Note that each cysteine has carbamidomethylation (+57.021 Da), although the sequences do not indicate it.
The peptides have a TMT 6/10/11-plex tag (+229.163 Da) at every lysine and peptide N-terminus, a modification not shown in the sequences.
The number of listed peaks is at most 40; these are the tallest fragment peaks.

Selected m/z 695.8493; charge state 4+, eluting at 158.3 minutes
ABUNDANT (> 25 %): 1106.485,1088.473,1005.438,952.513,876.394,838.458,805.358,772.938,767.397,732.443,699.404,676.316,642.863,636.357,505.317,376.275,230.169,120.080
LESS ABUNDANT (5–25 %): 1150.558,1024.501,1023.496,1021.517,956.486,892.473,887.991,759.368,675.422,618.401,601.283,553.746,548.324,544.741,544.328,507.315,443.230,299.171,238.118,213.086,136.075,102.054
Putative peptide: MAEDEAETIANLIEECGGLEK (prob. 99%)
Mods: only the fixed ones
Theoretical neutral mass: 2779.3662 Da
Mass error: +0.7 ppm
Backbone bonds with an ion: 13 of 20
Taxon: Felis catus
Residues the ladder does not order: M1-D4, I9-I13
Annotated peaks: 505.317 (y2), 376.275 (y1), 805.358 (b5), 876.394 (b6), 732.443 (y5), 1088.473 (b8-H2O), 676.316 (b4), 1005.438 (b7), 1106.485 (b8), 230.169 (whole tag), 675.422 (y4), 1150.558 (y8), 892.473 (y6), 102.054 (imm E), 618.401 (y3), 299.171 (int. IAN), 1021.517 (y7)

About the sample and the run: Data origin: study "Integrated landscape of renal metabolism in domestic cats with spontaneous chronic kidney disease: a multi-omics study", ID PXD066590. In terms of species, the sample is from Felis catus. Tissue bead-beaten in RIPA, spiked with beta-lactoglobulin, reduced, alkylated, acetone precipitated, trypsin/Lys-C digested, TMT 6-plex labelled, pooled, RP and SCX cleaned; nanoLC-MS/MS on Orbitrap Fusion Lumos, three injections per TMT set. The sample: material: kidney cortex. Enzyme: trypsin. Measured on Orbitrap Fusion Lumos.